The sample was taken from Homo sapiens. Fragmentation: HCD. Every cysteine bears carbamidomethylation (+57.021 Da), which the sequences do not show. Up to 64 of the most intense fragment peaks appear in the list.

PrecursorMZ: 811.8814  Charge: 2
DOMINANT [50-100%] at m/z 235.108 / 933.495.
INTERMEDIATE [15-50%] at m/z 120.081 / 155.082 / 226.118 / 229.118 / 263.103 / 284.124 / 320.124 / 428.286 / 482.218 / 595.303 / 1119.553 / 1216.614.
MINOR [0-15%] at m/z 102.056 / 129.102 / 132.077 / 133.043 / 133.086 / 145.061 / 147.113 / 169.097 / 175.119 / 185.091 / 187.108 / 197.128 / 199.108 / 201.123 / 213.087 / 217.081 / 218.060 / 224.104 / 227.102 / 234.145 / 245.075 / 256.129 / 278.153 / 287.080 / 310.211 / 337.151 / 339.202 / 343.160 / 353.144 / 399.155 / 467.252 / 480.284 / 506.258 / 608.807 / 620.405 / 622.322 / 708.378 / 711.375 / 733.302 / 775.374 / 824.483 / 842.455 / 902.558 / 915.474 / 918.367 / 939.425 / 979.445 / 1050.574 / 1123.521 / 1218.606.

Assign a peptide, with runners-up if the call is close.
{"DFGSPGEPQIIFCR": "secure, 99%"}

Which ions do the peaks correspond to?
933.495 = y(7), 235.108 = a(2), 263.103 = b(2), 284.124 = int PGE, 1216.614 = y(10), 320.124 = b(3), 155.082 = int PG, 482.218 = y(3), 226.118 = int PQ, 595.303 = y(4), 120.081 = imm F, 1119.553 = y(9), 467.252 = y(7)++, 339.202 = int PQI, 175.119 = y(1), 227.102 = int EP, 102.056 = imm E, 608.807 = y(10)++, 133.043 = imm C(cam), 199.108 = int EP-CO, 185.091 = int SP, 145.061 = int GS, 622.322 = int PGEPQI

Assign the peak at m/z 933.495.
The ion y(7) gives the peak at m/z 933.495; it corresponds to the last 7 residues (PQIIFCR), charge 1+.

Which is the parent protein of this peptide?
Receptor-type tyrosine-protein phosphatase C (PTPRC, P08575), residues 388 to 401.

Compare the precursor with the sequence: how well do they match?
Calc. m/z 811.8852, error -4.7 ppm.